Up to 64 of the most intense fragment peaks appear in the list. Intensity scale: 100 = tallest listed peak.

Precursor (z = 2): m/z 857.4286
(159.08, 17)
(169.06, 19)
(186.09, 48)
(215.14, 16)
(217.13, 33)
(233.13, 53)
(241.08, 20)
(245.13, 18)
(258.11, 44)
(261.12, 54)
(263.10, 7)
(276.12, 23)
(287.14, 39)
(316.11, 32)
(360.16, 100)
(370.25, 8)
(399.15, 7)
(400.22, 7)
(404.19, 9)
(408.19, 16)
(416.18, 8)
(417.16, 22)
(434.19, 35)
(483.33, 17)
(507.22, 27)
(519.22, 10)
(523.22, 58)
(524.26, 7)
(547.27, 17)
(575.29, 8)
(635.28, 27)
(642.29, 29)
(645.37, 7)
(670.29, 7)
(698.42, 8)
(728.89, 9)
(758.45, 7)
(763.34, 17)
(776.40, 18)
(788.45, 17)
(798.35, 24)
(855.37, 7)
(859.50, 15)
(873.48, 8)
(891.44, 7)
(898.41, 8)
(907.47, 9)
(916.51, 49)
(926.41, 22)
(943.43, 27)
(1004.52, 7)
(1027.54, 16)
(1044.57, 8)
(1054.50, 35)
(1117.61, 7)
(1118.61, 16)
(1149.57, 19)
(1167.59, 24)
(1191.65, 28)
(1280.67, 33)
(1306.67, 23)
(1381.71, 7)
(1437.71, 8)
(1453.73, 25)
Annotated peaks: 159.08 = TG internal, 186.09 = QG internal, 215.14 = IT internal, 217.13 = PF-CO internal, 233.13 = a2+, 245.13 = PF internal, 258.11 = y2-H2O+, 261.12 = b2+, 263.10 = FD internal, 276.12 = y2+, 287.14 = TGQ internal, 316.11 = y3-NH3+, 360.16 = PFD internal, 370.25 = GAKI internal, 400.22 = ITGQ internal, 404.19 = FQGA internal, 408.19 = b3+, 416.18 = y4-H2O+, 417.16 = y4-NH3+, 434.19 = y4+, 507.22 = PFDF internal, 523.22 = b4+, 547.27 = y5+, 575.29 = b10-H2O++, 635.28 = PFDFQ internal, 642.29 = a5+, 670.29 = b5+, 788.45 = y7+, 798.35 = b6+, 855.37 = b7+, 859.50 = y8+, 898.41 = a8+, 916.51 = y9+, 926.41 = b8+, 1027.54 = y10-NH3+, 1044.57 = y10+, 1054.50 = b9+, 1149.57 = b10-H2O+, 1167.59 = b10+, 1191.65 = y11+, 1280.67 = b11+, 1306.67 = y12+, 1381.71 = b12+, 1453.73 = y13+
Top hit: YPFDFQGAKIITGQE
Probability: 0.90
Lower-ranked matches: PYFDFQGAKIITGQE, 0.05
The order of two neighbouring residues is in doubt.
Modifications: none
Mass error: +1.0 ppm
Backbone bonds with an ion: 12 of 14
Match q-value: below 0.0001
Organism: Mus musculus
Measured neutral mass: 1712.843 Da
Residues whose order the peaks leave open: Y1-P2, Q14-E15

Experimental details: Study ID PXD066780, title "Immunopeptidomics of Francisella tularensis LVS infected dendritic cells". No protease was added before measurement. Acquisition instrument: Q Exactive.